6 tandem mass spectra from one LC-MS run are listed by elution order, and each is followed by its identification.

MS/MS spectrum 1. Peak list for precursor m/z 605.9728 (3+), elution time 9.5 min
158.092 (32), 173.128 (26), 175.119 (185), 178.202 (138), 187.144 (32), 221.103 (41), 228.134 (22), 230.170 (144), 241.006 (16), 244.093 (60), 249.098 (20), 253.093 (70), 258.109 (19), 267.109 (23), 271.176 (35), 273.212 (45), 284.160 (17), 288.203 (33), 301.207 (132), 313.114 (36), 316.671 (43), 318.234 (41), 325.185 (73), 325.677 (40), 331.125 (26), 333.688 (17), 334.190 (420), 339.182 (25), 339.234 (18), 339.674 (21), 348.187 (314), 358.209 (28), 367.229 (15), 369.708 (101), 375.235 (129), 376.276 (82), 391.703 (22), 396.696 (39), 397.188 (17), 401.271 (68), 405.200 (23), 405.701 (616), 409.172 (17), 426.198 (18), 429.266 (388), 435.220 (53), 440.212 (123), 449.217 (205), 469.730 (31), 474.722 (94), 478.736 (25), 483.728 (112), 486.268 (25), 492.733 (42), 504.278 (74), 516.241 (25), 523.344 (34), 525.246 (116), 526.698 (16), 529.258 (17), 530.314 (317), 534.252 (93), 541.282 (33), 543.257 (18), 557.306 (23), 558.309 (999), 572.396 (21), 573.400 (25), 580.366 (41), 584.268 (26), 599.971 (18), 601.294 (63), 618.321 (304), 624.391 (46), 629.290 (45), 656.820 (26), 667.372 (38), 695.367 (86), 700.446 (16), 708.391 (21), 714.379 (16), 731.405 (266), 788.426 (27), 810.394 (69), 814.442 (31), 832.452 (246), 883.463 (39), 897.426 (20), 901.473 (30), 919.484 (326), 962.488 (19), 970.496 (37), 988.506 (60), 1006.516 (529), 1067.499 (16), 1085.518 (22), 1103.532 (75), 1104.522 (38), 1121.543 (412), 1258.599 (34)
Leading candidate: [TMT6plex]-AQEHDSSTLNESIR, 99%
What each peak is:
* 175.119 = y_1
* 288.203 = y_2
* 375.235 = y_3
* 504.278 = y_4
* 618.321 = y_5
* 731.405 = y_6
* 832.452 = y_7
* 919.484 = y_8
* 1006.516 = y_9
* 1121.543 = y_10
* 1258.599 = y_11
* 301.207 = b_1
* 429.266 = b_2
* 558.309 = b_3
* 695.367 = b_4
* 348.187 = b_4^2
* 810.394 = b_5
* 405.701 = b_5^2
* 897.426 = b_6
* 449.217 = b_6^2
* 492.733 = b_7^2
* 543.257 = b_8^2
* 656.820 = b_10^2
* 158.092 = y_1-NH3
* 271.176 = y_2-NH3
* 358.209 = y_3-NH3
* 486.268 = y_4-H2O
* 601.294 = y_5-NH3
* 714.379 = y_6-NH3
* 814.442 = y_7-H2O
* 901.473 = y_8-H2O
* 988.506 = y_9-H2O
* 1103.532 = y_10-H2O
* 1104.522 = y_10-NH3
* 541.282 = b_3-NH3
* 339.182 = b_4-H2O^2
* 339.674 = b_4-NH3^2
* 396.696 = b_5-H2O^2
* 397.188 = b_5-NH3^2
* 440.212 = b_6-H2O^2
* 483.728 = b_7-H2O^2
* 1067.499 = b_8-H2O
* 534.252 = b_8-H2O^2
* 273.212 = a_1
* 401.271 = a_2
* 530.314 = a_3
* 667.372 = a_4
* 599.971 = precursor-H2O^3
* 228.134 = internal LN
* 244.093 = internal NE
* 249.098 = internal EH-H2O
* 253.093 = internal HD
* 258.109 = internal QE
* 267.109 = internal EH
* 313.114 = internal NES-H2O
* 331.125 = internal NES
* 230.170 = whole tag

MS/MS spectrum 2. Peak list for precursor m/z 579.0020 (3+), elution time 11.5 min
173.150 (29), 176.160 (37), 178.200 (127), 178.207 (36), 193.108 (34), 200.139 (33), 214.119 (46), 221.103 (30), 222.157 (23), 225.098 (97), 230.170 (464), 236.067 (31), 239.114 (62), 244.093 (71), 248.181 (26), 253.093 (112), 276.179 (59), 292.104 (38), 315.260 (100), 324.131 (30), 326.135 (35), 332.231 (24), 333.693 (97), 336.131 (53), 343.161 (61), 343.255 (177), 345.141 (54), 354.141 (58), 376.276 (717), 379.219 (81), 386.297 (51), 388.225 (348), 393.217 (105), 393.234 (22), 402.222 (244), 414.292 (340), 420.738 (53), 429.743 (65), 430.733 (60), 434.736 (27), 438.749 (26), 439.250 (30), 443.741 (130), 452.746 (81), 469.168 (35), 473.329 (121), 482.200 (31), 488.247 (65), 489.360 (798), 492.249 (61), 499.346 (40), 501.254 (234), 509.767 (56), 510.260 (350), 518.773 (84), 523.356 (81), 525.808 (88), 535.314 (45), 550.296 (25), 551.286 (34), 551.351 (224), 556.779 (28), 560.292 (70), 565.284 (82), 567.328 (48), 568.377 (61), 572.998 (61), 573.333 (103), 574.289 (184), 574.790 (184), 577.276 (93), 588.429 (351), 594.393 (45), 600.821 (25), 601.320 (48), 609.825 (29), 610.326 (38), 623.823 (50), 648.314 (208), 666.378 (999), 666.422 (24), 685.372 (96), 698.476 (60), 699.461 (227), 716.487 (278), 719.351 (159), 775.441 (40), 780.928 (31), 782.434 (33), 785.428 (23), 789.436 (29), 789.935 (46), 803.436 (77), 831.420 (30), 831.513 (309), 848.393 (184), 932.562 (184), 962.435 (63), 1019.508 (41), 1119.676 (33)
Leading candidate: [TMT6plex]-LAHDHTDQVIK[TMT6plex], 99%
What each peak is:
* 376.276 = y_1
* 489.360 = y_2
* 588.429 = y_3
* 716.487 = y_4
* 831.513 = y_5
* 932.562 = y_6
* 535.314 = y_7^2
* 343.255 = b_1
* 414.292 = b_2
* 551.351 = b_3
* 276.179 = b_3^2
* 666.378 = b_4
* 333.693 = b_4^2
* 803.436 = b_5
* 402.222 = b_5^2
* 452.746 = b_6^2
* 1019.508 = b_7
* 510.260 = b_7^2
* 574.289 = b_8^2
* 623.823 = b_9^2
* 698.476 = y_4-H2O
* 699.461 = y_4-NH3
* 785.428 = b_5-H2O
* 393.217 = b_5-H2O^2
* 443.741 = b_6-H2O^2
* 501.254 = b_7-H2O^2
* 565.284 = b_8-H2O^2
* 315.260 = a_1
* 386.297 = a_2
* 523.356 = a_3
* 775.441 = a_5
* 572.998 = precursor-H2O^3
* 221.103 = internal HT-H2O
* 225.098 = internal HD-CO
* 239.114 = internal HT
* 244.093 = internal DQ
* 253.093 = internal HD
* 324.131 = internal AHD
* 336.131 = internal DHT-H2O
* 343.161 = internal DQV
* 345.141 = internal TDQ
* 354.141 = internal DHT
* 469.168 = internal DHTD
* 482.200 = internal HTDQ
* 230.170 = whole tag
* 573.333 = precursor-H2O^3+i
* 574.790 = b_8^2+i

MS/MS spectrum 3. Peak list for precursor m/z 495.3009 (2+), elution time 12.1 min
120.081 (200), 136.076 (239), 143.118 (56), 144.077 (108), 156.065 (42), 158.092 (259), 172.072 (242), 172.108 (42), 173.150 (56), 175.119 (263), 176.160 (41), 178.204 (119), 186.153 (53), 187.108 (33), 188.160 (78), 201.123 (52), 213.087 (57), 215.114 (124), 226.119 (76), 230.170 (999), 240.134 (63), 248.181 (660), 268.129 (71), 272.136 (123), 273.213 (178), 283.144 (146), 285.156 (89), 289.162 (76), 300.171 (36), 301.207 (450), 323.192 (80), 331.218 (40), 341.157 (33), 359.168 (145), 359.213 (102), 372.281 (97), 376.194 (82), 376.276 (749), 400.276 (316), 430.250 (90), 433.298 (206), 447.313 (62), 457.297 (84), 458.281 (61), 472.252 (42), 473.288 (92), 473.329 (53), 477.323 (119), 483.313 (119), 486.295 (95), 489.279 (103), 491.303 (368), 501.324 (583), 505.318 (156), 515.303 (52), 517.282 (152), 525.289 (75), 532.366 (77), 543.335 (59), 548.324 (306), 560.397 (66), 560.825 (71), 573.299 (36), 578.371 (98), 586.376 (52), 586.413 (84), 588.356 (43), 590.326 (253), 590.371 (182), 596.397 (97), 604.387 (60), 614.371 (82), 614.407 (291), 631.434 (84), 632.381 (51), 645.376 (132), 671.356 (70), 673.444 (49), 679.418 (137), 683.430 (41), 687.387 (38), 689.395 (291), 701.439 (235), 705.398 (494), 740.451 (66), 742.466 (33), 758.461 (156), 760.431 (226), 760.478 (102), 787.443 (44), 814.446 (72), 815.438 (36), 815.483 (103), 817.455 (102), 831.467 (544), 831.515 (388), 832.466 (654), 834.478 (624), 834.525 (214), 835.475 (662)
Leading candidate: [TMT6plex]-AVTLSGGR, 99%
What each peak is:
* 175.119 = y_1
* 289.162 = y_3
* 376.194 = y_4
* 489.279 = y_5
* 590.326 = y_6
* 689.395 = y_7
* 301.207 = b_1
* 400.276 = b_2
* 501.324 = b_3
* 614.407 = b_4
* 701.439 = b_5
* 758.461 = b_6
* 815.483 = b_7
* 158.092 = y_1-NH3
* 215.114 = y_2-NH3
* 272.136 = y_3-NH3
* 359.168 = y_4-NH3
* 472.252 = y_5-NH3
* 573.299 = y_6-NH3
* 483.313 = b_3-H2O
* 596.397 = b_4-H2O
* 683.430 = b_5-H2O
* 740.451 = b_6-H2O
* 273.213 = a_1
* 372.281 = a_2
* 473.329 = a_3
* 586.413 = a_4
* 673.444 = a_5
* 486.295 = precursor-H2O^2
* 230.170 = whole tag

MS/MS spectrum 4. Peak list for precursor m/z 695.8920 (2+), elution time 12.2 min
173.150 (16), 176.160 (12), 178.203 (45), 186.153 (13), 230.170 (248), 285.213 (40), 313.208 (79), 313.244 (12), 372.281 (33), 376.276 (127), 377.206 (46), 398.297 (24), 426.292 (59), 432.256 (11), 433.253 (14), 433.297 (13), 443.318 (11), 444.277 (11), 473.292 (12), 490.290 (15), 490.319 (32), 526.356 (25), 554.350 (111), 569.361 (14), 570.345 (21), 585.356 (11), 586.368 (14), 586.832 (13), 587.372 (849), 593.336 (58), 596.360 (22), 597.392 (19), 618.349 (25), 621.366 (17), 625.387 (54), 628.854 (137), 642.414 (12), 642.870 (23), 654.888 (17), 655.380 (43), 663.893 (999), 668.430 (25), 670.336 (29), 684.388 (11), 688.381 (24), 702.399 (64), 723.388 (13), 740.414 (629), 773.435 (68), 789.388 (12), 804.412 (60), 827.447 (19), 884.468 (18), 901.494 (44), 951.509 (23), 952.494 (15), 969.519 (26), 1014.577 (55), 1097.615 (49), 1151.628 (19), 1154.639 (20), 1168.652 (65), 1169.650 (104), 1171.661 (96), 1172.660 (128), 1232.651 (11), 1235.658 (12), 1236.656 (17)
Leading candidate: [TMT6plex]-M[Oxidation]LQADPNK[TMT6plex], 99%
What each peak is:
* 376.276 = y_1
* 490.319 = y_2
* 587.372 = y_3
* 702.399 = y_4
* 773.435 = y_5
* 901.494 = y_6
* 1014.577 = y_7
* 377.206 = b_1
* 490.290 = b_2
* 618.349 = b_3
* 804.412 = b_5
* 473.292 = y_2-NH3
* 569.361 = y_3-H2O
* 570.345 = y_3-NH3
* 684.388 = y_4-H2O
* 884.468 = y_6-NH3
* 426.292 = b_2-CH4SO
* 554.350 = b_3-CH4SO
* 625.387 = b_4-CH4SO
* 740.414 = b_5-CH4SO
* 951.509 = b_7-CH4SO
* 663.893 = precursor-CH4SO^2
* 230.170 = whole tag

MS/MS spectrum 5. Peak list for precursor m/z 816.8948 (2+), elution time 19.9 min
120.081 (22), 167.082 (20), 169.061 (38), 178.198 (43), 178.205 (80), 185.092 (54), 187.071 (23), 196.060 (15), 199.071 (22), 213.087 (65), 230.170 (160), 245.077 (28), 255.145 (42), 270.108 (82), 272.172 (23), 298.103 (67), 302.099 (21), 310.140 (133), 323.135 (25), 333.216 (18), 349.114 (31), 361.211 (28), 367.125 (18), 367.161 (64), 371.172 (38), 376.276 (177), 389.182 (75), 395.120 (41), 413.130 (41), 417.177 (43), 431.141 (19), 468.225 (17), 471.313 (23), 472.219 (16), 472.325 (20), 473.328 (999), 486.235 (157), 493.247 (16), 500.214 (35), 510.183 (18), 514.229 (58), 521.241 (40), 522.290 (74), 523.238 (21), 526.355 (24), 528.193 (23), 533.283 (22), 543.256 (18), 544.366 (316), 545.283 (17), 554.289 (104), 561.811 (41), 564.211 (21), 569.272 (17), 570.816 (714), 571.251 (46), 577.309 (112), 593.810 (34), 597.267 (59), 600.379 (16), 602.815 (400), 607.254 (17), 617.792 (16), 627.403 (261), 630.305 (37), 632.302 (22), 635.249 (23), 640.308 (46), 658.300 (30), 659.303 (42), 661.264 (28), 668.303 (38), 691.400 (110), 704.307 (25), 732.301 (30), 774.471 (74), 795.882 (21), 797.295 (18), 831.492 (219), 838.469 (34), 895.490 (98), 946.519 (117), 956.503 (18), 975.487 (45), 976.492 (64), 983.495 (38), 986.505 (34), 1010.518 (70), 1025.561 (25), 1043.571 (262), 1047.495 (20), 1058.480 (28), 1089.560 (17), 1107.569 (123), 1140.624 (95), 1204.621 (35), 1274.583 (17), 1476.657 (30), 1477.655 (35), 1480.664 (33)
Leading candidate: [TMT6plex]-MC[Carbamidomethyl]HPSVDGFTPR, 90%
What each peak is:
* 272.172 = y_2
* 577.309 = y_5
* 975.487 = y_9
* 361.211 = b_1
* 521.241 = b_2
* 658.300 = b_3
* 255.145 = y_2-NH3
* 333.216 = a_1
* 493.247 = a_2
* 630.305 = a_3
* 120.081 = imm F
* 230.170 = whole tag

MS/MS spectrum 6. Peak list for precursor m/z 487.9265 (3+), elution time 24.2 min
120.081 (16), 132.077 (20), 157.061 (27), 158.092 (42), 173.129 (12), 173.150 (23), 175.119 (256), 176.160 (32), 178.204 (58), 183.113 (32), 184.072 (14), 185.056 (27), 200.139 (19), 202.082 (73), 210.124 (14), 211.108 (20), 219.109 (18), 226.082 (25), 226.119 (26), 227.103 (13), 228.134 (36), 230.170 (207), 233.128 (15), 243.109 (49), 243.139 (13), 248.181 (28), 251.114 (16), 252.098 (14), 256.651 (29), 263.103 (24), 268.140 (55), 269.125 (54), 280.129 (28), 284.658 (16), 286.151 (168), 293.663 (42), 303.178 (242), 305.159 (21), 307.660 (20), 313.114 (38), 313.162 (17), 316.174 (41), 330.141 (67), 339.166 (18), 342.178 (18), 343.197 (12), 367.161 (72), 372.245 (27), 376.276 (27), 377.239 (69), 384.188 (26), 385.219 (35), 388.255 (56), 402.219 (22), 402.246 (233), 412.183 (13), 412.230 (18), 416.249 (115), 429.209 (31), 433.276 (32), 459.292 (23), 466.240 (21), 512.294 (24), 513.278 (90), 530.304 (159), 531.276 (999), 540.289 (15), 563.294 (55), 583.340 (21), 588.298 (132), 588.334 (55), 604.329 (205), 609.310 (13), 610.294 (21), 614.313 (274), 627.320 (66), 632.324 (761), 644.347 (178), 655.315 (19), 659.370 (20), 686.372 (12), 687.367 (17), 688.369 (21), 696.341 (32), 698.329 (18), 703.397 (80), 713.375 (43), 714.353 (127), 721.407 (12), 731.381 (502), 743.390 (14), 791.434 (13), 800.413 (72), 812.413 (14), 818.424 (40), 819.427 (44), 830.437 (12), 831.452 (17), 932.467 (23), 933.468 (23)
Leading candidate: [TMT6plex]-WDTVSNQVQR, 99%
What each peak is:
* 175.119 = y_1
* 303.178 = y_2
* 402.246 = y_3
* 530.304 = y_4
* 644.347 = y_5
* 416.249 = b_1
* 531.276 = b_2
* 632.324 = b_3
* 818.424 = b_5
* 932.467 = b_6
* 158.092 = y_1-NH3
* 286.151 = y_2-NH3
* 385.219 = y_3-NH3
* 512.294 = y_4-H2O
* 513.278 = y_4-NH3
* 627.320 = y_5-NH3
* 714.353 = y_6-NH3
* 614.313 = b_3-H2O
* 713.375 = b_4-H2O
* 800.413 = b_5-H2O
* 388.255 = a_1
* 604.329 = a_3
* 731.381 = precursor^2
* 184.072 = internal SN-H2O
* 200.139 = internal QV-CO
* 202.082 = internal SN
* 228.134 = internal QV
* 243.109 = internal NQ
* 330.141 = internal SNQ
* 342.178 = internal NQV
* 429.209 = internal VSNQ
* 230.170 = whole tag
* 933.468 = b_6+i

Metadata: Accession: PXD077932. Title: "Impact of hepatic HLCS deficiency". The sample was prepared from Mus musculus. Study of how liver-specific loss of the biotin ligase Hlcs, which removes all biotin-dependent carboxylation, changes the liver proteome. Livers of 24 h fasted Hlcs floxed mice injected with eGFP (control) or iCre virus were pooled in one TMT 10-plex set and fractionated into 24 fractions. Sample conditions: run type: fraction series; material: liver; genotype: Hlcs floxed; time: 24 h fasted; tmt mix: eGFP-injected control and iCre-injected Hlcs liver knockout; fraction: 1. Proteolytic enzyme: trypsin. Spectra were acquired by HCD fragmentation; the instrument was Orbitrap Fusion Lumos.